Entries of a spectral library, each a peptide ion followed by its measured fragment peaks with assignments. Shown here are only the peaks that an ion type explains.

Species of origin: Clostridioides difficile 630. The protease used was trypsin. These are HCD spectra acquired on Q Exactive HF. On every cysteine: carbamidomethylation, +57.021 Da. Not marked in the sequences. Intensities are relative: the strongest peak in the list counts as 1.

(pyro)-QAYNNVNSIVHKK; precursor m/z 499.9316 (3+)
110.07 [0.12] H immonium
129.10 [0.26] y1-H2O
130.09 [0.12] y1-NH3
136.08 [1.00] Y immonium
147.11 [0.23] y1
155.08 [0.12] a2
183.08 [0.06] b2
186.12 [0.09] internal NV-CO
214.12 [0.03] internal NV
229.09 [0.08] internal NN
237.13 [0.05] internal VH
266.16 [0.05] internal HK
275.21 [0.07] y2
278.11 [0.08] internal YN
412.27 [0.10] y3
413.26 [0.03] y7 2+
462.79 [0.04] y8 2+
511.34 [0.10] y4
519.81 [0.03] y9 2+
568.31 [0.05] y10-NH3 2+
576.83 [0.04] y10 2+
624.42 [0.02] y5
711.45 [0.07] y6
825.50 [0.16] y7
How sure: near certain

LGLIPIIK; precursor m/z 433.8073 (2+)
129.10 [0.09] y1-H2O
130.09 [0.03] y1-NH3
143.12 [0.09] a2
147.11 [0.09] y1
171.11 [0.12] b2
183.15 [0.18] internal IP-CO
199.18 [0.11] internal LI-CO
211.14 [0.33] internal IP
227.17 [0.02] internal LI
242.19 [0.03] y2-H2O
260.20 [0.31] y2
284.20 [0.18] b3
324.23 [0.29] internal LIP
381.25 [0.11] internal GLIP
470.33 [1.00] y4
494.34 [0.04] b5
583.42 [0.16] y5
696.50 [0.09] y6
753.52 [0.50] y7
How sure: near certain

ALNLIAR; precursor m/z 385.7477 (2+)
157.13 [0.78] a2
158.09 [0.02] y1-NH3
175.12 [0.19] y1
185.13 [0.17] b2
200.14 [0.11] internal LN-CO
228.13 [0.12] internal LN
229.13 [0.06] y2-NH3
246.16 [0.15] y2
299.17 [0.08] b3
341.22 [0.06] internal LNL
342.22 [0.06] y3-NH3
359.24 [0.24] y3
472.33 [0.23] y4
569.34 [0.18] y5-NH3
586.37 [1.00] y5
682.43 [0.06] y6-NH3
699.45 [0.02] y6
How sure: near certain

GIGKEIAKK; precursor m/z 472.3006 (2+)
102.06 [0.04] E immonium
129.10 [1.00] y1-H2O
130.09 [0.37] y1-NH3
143.12 [0.82] a2
147.11 [0.43] y1
171.11 [0.14] b2
186.12 [0.22] internal GK
200.14 [0.07] a3
275.21 [0.04] y2
346.25 [0.05] y3
387.25 [0.17] y7 2+
463.30 [0.04] p-H2O 2+
467.26 [0.04] b5-H2O
485.27 [0.04] b5
570.36 [0.06] y5-H2O
588.37 [0.14] y5
598.36 [0.04] b6
669.39 [0.06] b7
773.49 [0.34] y7
How sure: near certain

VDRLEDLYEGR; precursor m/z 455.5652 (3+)
102.06 [0.06] E immonium
112.09 [0.03] R-NH3 immonium
136.08 [0.84] Y immonium
158.09 [0.17] y1-NH3
175.12 [0.17] y1
232.14 [0.55] y2
265.12 [0.06] internal YE-CO
293.12 [0.03] internal YE
343.17 [0.11] y3-H2O
361.18 [0.65] y3
371.20 [0.03] b3
514.26 [0.15] internal DRLE
524.25 [0.67] y4
575.80 [0.08] y9 2+
585.34 [0.03] a5
613.32 [0.12] b5
624.30 [0.03] y10-H2O 2+
633.31 [0.17] y10 2+
637.33 [0.11] y5
728.36 [1.00] b6
752.36 [0.06] y6
841.44 [0.21] b7
How sure: near certain

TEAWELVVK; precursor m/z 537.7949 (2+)
102.06 [0.06] E immonium
129.10 [0.15] y1-H2O
130.09 [0.10] y1-NH3
147.11 [0.17] y1
159.09 [0.14] W immonium
203.10 [1.00] a2
231.10 [0.67] b2
246.18 [0.16] y2
258.12 [0.17] internal AW
302.13 [0.09] b3
316.13 [0.12] internal WE
342.20 [0.08] internal ELV
345.25 [0.12] y3
387.17 [0.28] internal EAW
429.21 [0.13] internal WEL
458.33 [0.13] y4
587.38 [0.17] y5
773.46 [0.23] y6
844.49 [0.49] y7
How sure: near certain